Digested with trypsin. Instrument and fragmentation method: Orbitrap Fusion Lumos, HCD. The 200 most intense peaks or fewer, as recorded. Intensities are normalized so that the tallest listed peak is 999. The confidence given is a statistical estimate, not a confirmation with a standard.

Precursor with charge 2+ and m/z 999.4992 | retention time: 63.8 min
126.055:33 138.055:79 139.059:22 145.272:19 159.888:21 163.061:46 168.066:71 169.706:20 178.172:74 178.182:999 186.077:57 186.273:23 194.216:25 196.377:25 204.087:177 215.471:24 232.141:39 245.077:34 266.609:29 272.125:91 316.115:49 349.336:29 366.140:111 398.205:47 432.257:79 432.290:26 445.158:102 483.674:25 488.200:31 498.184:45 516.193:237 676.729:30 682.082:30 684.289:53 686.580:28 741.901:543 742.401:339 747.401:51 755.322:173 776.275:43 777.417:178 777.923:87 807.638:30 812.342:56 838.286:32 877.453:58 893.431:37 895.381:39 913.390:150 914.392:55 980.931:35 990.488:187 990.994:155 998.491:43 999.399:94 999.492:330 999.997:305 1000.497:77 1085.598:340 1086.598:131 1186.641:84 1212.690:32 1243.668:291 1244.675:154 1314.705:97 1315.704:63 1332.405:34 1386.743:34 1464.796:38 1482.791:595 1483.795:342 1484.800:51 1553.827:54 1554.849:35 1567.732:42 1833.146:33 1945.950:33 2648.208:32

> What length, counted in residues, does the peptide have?
Residue count: 20.

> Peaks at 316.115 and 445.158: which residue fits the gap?
They sit 129.043 apart, and that matches glutamate (E) (residue mass 129.043).

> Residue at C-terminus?
R = arginine.

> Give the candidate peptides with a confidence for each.
DEAEAPAAGTPQLSEVSLGR, 0.99

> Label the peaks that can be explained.
232.141 (y2); 245.077 (b2); 272.125 (AEA internal); 316.115 (b3); 398.205 (PAAGT internal); 432.257 (y4); 445.158 (b4); 488.200 (a5); 498.184 (b5-H2O); 516.193 (b5); 684.289 (b7); 741.901 (y15++); 742.401 (y15++ isotope); 747.401 (y7); 755.322 (b8); 777.417 (y16++); 777.923 (y16++ isotope); 812.342 (b9); 877.453 (y18++); 895.381 (b10-H2O); 913.390 (b10); 914.392 (b10 isotope); 990.488 (precursor-H2O++); 990.994 (precursor-H2O++ isotope); 999.492 (precursor++); 999.997 (precursor++ isotope); 1000.497 (precursor++ 2nd isotope); 1085.598 (y10); 1086.598 (y10 isotope); 1186.641 (y11); 1243.668 (y12); 1244.675 (y12 isotope); 1314.705 (y13); 1315.704 (y13 isotope); 1464.796 (y15-H2O); 1482.791 (y15); 1483.795 (y15 isotope); 1484.800 (y15 2nd isotope); 1553.827 (y16)

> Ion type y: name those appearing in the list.
y2, y4, y7, y10, y11, y12, y13, y15, y16 and y18.

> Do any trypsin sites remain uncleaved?
Missed cleavages: none.